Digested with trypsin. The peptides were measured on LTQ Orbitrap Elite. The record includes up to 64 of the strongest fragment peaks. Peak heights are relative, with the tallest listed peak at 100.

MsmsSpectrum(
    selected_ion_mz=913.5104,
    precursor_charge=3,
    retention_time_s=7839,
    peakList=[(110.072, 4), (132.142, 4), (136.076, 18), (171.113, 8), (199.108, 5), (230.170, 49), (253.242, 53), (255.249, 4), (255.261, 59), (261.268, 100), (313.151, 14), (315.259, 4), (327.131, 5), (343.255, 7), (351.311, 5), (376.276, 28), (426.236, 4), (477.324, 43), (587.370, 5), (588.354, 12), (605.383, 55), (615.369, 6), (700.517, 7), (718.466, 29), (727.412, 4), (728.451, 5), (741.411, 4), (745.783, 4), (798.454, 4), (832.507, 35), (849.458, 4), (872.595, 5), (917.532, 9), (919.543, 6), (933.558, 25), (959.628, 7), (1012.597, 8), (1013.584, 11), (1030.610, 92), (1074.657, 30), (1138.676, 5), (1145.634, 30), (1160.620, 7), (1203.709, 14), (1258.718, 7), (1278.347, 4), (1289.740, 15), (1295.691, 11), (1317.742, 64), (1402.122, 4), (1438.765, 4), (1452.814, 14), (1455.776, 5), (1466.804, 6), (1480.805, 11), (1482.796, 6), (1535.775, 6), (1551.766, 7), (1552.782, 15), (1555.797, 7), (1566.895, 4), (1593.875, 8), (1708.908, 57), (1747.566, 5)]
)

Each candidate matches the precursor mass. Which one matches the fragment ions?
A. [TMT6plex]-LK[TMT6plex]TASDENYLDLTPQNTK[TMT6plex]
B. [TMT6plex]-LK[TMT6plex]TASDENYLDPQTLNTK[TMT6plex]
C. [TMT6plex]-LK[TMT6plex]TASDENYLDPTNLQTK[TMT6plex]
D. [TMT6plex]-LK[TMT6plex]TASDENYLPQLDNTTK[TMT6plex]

Option C.

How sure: near certain
Annotated peaks: 376.28 (y1+), 477.32 (y2+), 605.38 (y3+), 718.47 (y4+), 832.51 (y5+), 933.56 (y6+), 1030.61 (y7+), 1145.63 (y8+), 1258.72 (y9+), 343.26 (b1+), 700.52 (b2+), 872.60 (b4+), 959.63 (b5+), 1074.66 (b6+), 1203.71 (b7+), 1317.74 (b8+), 1480.81 (b9+), 1593.88 (b10+), 1708.91 (b11+), 587.37 (y3-H2O+), 588.35 (y3-NH3+), 1012.60 (y7-H2O+), 1013.58 (y7-NH3+), 315.26 (a1+), 1289.74 (a8+), 1452.81 (a9+), 171.11 (PT-CO internal), 199.11 (PT internal), 313.15 (PTN internal), 426.24 (PTNL internal), 136.08 (Imm-Y), 230.17 (cleaved tag)